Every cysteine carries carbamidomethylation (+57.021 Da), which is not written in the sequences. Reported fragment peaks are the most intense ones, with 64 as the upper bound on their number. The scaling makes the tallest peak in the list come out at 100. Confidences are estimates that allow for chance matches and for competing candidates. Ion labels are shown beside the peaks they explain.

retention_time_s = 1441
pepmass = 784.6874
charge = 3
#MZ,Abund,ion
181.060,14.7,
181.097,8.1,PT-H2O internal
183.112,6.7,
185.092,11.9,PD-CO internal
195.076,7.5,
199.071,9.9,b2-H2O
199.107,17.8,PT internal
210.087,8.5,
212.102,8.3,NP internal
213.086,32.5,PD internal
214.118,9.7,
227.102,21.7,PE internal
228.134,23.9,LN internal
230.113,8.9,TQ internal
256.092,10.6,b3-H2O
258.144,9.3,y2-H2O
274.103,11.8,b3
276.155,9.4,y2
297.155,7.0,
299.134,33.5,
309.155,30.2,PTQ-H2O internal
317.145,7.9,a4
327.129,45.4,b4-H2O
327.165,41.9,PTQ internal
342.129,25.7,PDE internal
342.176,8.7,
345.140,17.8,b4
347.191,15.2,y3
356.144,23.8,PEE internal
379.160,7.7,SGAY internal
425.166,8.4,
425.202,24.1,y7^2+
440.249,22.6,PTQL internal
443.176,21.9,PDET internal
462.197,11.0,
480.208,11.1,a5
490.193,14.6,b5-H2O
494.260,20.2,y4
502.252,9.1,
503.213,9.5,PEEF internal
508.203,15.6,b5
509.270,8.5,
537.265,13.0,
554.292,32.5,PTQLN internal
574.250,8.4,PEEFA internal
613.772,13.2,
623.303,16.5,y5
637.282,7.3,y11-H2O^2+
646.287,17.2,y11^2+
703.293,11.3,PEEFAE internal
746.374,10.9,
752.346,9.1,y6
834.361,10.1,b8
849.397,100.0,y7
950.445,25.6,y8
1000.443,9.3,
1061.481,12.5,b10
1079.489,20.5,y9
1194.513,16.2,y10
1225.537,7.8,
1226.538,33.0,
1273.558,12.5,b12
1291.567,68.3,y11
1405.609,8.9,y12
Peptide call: ESGAYPTQLNPDETPEEFAEK, probability 0.99
Mods: none
Elemental formula: C102H150N24O40
Bond coverage: 15 of 20
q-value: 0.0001
Organism: Tepidanaerobacter acetatoxydans

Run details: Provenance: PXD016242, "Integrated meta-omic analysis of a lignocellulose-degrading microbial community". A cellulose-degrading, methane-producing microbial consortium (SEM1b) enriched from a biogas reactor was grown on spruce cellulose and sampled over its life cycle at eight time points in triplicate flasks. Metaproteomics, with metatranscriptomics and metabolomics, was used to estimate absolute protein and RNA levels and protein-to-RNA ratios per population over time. Enzyme: trypsin. Spectra from Q Exactive, fragmentation method HCD.